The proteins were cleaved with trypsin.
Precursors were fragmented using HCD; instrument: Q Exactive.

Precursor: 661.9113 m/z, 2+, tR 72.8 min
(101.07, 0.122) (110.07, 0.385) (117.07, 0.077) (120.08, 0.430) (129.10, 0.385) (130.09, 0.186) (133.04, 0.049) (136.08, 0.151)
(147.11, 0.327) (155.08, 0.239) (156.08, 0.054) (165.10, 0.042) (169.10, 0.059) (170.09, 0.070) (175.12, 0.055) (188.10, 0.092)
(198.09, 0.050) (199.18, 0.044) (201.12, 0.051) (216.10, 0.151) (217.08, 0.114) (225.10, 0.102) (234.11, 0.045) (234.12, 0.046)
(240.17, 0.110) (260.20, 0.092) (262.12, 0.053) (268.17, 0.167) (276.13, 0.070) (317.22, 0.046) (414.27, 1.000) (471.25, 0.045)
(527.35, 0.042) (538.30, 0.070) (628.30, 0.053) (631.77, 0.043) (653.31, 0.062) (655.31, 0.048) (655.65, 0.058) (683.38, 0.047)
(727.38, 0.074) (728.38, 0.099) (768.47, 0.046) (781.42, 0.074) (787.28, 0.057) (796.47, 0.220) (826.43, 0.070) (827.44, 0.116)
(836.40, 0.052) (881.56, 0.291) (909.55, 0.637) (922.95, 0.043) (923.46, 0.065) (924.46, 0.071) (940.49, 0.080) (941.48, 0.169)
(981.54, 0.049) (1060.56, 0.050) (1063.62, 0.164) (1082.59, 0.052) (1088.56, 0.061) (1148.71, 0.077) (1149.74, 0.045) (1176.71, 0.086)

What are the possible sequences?
LLRDQGIIPGIK
Match confidence: firm, 99%
Alternative assignments: none found

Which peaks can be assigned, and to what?
ion	m/z
imm Q	101.07
y1-H2O	129.10
y1-NH3	130.09
y1	147.11
a2	199.18
y2	260.20
internal IPG	268.17
y3	317.22
y4	414.27
y5	527.35
b6	683.38
a7	768.47
b7	796.47
a8	881.56
b8	909.55
b10	1063.62
a11	1148.71
b11	1176.71

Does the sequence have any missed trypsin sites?
1 found, after R3.

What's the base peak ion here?
The peak at m/z 414.27 comes from y4, that is, the last 4 residues (PGIK), charge 1+.